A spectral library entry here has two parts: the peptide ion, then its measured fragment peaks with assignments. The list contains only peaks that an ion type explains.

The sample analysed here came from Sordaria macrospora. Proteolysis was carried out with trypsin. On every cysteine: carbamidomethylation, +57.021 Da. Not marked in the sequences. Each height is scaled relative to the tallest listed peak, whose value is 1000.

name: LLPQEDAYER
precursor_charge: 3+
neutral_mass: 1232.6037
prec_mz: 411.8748
peaks:
  86.094: 927  # Imm-L/I
  88.039: 146  # Imm-D
  102.055: 234  # Imm-E
  136.076: 627  # Imm-Y
  158.092: 57  # y1-NH3
  175.119: 586  # y1
  198.124: 149  # int. PQ-CO
  199.180: 839  # a2
  226.118: 719  # int. PQ
  227.175: 306  # b2
  286.151: 104  # y2-H2O
  287.135: 76  # y2-NH3
  304.161: 601  # y2
  339.202: 72  # int. LPQ
  355.162: 234  # int. PQE
  446.693: 76  # y7-H2O^2+
  450.197: 63  # y3-NH3
  467.224: 1000  # y3
  470.188: 450  # int. PQED
  495.217: 52  # y8-H2O^2+
  495.710: 123  # y8-NH3^2+
  504.226: 108  # y8^2+
  538.261: 662  # y4
  653.288: 439  # y5
  764.320: 120  # y6-H2O
  782.330: 385  # y6
  893.365: 205  # y7-NH3
  910.396: 243  # y7
ID confidence: 99%

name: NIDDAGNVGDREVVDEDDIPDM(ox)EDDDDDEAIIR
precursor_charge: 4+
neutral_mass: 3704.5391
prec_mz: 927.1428
peaks:
  288.203: 117  # y2
  360.122: 94  # int. PDM(ox)
  401.289: 50  # y3
  472.325: 67  # y4
  475.131: 80  # int. DEDD
  489.167: 53  # int. PDM(ox)E
  601.367: 92  # y5
  604.193: 63  # int. PDM(ox)ED
  716.392: 82  # y6
  799.365: 46  # b8
  831.420: 111  # y7
  946.450: 133  # y8
  1061.479: 191  # y9
  1176.502: 257  # y10
  1305.544: 152  # y11
  1355.609: 121  # b13
  1452.584: 68  # y12
  1454.685: 157  # b14
  1471.643: 83  # y26-CH4SO^2+
  1503.615: 42  # y26^2+
  1646.638: 151  # y14-H2O
  1664.666: 1000  # y14
ID confidence: 99%

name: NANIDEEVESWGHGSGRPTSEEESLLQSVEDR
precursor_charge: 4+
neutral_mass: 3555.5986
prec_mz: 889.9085
peaks:
  272.135: 39  # a3
  283.104: 68  # b3-NH3
  290.147: 64  # y2
  300.130: 167  # b3
  374.120: 81  # int. DEE
  413.214: 55  # b4
  518.253: 38  # y4
  605.289: 153  # y5
  716.319: 38  # y6-NH3
  733.347: 150  # y6
  846.433: 113  # y7
  1010.475: 61  # y27^3+
  1046.532: 47  # y9
  1135.545: 149  # y21^2+
  1228.558: 39  # y22^2+
  1336.600: 78  # y24^2+
  2075.992: 329  # y19
  2213.029: 175  # y20
  2543.165: 80  # y23
  2654.176: 56  # y24-H2O
  2672.214: 188  # y24
  2900.326: 160  # y26
  3011.335: 161  # y27-H2O
  3144.378: 1000  # y28
  3239.437: 39  # y29-H2O
  3257.449: 495  # y29
  3371.493: 433  # y30
ID confidence: 99%

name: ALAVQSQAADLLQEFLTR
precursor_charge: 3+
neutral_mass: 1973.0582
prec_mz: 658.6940
peaks:
  157.134: 176  # a2
  175.119: 103  # y1
  185.128: 197  # b2
  242.150: 59  # int. LQ
  256.166: 203  # b3
  258.109: 61  # int. QE
  276.167: 182  # y2
  299.170: 28  # int. AVQ
  327.239: 66  # a4
  355.233: 78  # b4
  388.209: 101  # y6-H2O^2+
  389.251: 132  # y3
  483.290: 69  # b5
  536.318: 390  # y4
  570.322: 42  # b6
  647.352: 31  # y5-H2O
  665.362: 545  # y5
  698.379: 48  # b7
  769.421: 89  # b8
  775.406: 77  # y6-H2O
  776.393: 200  # y6-NH3
  793.420: 1000  # y6
  840.448: 43  # b9
  906.502: 391  # y7
  955.483: 294  # b10
  1019.578: 84  # y8
  1068.559: 98  # b11
  1134.606: 176  # y9
  1205.630: 77  # y10
  1276.671: 56  # y11
  1491.771: 29  # y13
ID confidence: 99%

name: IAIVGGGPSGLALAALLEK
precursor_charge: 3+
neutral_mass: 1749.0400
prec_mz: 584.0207
peaks:
  129.102: 65  # y1-H2O
  147.112: 77  # y1
  157.133: 627  # a2
  185.128: 809  # b2
  242.149: 68  # int. GLA
  256.165: 197  # int. ALA
  258.143: 83  # y2-H2O
  276.154: 136  # y2
  298.212: 270  # b3
  327.200: 66  # int. IVGG
  389.240: 193  # y3
  397.280: 56  # b4
  502.321: 231  # y4
  573.357: 469  # y5
  644.396: 1000  # y6
  757.473: 602  # y7
  809.440: 417  # b10
  828.516: 634  # y8
  993.558: 86  # b12
  998.607: 130  # y10
ID confidence: 99%